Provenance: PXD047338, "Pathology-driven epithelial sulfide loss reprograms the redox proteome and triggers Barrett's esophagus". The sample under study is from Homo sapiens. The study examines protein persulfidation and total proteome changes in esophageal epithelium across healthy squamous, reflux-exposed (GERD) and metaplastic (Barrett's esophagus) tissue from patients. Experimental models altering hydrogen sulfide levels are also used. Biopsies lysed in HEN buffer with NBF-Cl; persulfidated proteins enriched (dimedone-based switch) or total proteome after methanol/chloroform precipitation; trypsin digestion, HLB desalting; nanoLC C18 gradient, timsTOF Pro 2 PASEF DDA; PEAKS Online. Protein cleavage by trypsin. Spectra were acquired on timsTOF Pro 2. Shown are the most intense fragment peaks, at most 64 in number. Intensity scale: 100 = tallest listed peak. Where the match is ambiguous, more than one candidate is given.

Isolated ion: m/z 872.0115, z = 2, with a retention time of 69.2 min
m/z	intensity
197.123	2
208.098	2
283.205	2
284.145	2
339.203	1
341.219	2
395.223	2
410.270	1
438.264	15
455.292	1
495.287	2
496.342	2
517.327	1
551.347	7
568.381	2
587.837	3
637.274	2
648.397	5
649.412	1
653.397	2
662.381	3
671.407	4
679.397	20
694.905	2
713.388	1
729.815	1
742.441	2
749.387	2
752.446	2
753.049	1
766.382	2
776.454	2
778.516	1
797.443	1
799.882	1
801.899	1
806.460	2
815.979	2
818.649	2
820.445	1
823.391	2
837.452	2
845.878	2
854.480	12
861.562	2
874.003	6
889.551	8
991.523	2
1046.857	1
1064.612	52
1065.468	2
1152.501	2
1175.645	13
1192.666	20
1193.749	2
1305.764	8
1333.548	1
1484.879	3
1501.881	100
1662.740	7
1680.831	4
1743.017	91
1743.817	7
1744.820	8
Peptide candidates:
- LQPVLQPLPSPGVGGKR (90%)
Error: -6.8 ppm | Explained intensity: 79% | Bonds covered: 7 of 16 | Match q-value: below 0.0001 | Protein match: Collagen alpha-3(VI) chain (COL6A3, P12111) | Taxon: Homo sapiens | Precursor neutral mass: 1742.008 Da | Order taken from the database: L1-Q2, P9-R17
Peak annotations: 1501.88 y15; 1743.02 precursor; 1064.61 y11; 679.40 b6; 1192.67 y12; 438.26 b4; 1175.65 y12-NH3; 854.48 y9; 889.55 b8; 1305.76 y13; 551.35 b5; 1484.88 y15-NH3; 587.84 y12-H2O²⁺; 662.38 b6-NH3; 837.45 y9-NH3; 653.40 y13²⁺; 806.46 y16-H2O²⁺; 341.22 internal VLQ; 776.45 b7; 742.44 y15-H2O²⁺; 339.20 b3